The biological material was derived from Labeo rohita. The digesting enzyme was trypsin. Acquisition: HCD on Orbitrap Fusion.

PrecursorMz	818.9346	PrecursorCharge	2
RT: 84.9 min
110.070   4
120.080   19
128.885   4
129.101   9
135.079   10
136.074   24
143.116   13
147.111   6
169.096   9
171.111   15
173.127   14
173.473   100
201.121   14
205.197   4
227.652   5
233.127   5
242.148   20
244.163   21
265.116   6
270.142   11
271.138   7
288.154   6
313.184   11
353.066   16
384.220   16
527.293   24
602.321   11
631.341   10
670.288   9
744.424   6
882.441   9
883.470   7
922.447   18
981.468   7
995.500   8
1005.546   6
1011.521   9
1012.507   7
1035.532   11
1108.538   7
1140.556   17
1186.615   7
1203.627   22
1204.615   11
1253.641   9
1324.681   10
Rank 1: GIAAAIEQNLEPWPK - 0.90
Calculated mass: 1635.8621 Da | Precursor error: -4.5 ppm | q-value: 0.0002 | Source protein: Phosphoglucomutase-2 (H4Q32_005404, A0ABQ8N0L7) | Location: 189-203 | Species: Labeo rohita
What each peak is:
  527.29 y4
  244.16 y2
  242.15 b3
  1140.56 y9
  384.22 b5
  171.11 b2
  143.12 a2
  313.18 b4
  1324.68 y11
  1011.52 y8
  129.10 y1-H2O
  1253.64 y10
  147.11 y1